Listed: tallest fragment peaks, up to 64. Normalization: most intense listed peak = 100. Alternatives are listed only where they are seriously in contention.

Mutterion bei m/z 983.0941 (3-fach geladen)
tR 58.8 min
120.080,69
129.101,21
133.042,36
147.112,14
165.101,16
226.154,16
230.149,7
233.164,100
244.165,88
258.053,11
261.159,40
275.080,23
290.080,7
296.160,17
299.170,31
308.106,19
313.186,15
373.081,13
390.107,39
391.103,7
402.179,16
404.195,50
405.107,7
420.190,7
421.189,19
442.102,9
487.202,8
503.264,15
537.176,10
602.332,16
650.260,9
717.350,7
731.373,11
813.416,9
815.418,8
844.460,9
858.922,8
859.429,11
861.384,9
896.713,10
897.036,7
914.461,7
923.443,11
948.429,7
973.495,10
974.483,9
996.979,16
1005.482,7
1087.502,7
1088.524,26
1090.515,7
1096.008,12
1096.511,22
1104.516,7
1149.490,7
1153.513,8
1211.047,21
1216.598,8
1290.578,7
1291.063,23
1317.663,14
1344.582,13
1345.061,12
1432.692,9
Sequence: no reliable match
Observed mass: 2946.260 Da

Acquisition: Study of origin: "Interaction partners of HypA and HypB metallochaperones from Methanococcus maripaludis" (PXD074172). The sample was taken from Methanococcus maripaludis. The sample: material: Strep-Tactin affinity-purified protein complexes. Digestion of the proteins employed trypsin. Source instrument: Orbitrap Fusion Lumos.